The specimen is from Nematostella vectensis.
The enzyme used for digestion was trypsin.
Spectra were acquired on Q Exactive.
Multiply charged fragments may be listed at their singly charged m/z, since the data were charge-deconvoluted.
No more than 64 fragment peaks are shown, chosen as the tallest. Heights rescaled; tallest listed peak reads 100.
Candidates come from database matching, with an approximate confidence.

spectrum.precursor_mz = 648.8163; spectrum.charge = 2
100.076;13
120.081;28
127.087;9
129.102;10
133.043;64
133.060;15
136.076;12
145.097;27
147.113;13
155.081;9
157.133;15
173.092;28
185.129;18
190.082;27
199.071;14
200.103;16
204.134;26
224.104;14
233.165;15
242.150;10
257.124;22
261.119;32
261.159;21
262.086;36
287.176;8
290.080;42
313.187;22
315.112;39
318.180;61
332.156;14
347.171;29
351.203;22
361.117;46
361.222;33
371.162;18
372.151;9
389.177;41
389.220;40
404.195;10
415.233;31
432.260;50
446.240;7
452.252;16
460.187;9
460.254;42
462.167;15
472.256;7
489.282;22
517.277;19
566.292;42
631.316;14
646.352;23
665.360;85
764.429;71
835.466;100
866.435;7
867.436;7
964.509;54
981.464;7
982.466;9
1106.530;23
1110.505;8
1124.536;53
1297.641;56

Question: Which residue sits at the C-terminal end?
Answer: Lysine, K.

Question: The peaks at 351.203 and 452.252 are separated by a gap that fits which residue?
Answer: The match is threonine (T): gap 101.049, residue mass 101.048.

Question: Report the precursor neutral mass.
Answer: 1295.618 Da. Working: subtract the proton mass 1.00728 from the m/z, then multiply by 2.

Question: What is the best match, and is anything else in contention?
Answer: ATC[Carbamidomethyl]EAVVNTFGK [firm, 99%]

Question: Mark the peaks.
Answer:
120.081 → F immonium
129.102 → y(1)-H2O
133.043 → C(cam) immonium
145.097 → a(2)
147.113 → y(1)
155.081 → b(2)-H2O
173.092 → b(2)
204.134 → y(2)
313.187 → internal VVN
315.112 → b(3)-H2O
351.203 → y(3)
361.117 → internal C[Carbamidomethyl]EA
452.252 → y(4)
460.187 → internal C[Carbamidomethyl]EAV
462.167 → b(4)
566.292 → y(5)
665.360 → y(6)
764.429 → y(7)
835.466 → y(8)
964.509 → y(9)
1106.530 → y(10)-H2O
1124.536 → y(10)

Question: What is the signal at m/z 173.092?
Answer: m/z 173.092: b(2), the first 2 residues (AT), charge 1+.

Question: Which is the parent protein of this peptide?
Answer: Prosaposin (NEMVEDRAFT_v1g248018, A7SXX5), residues 169 to 180.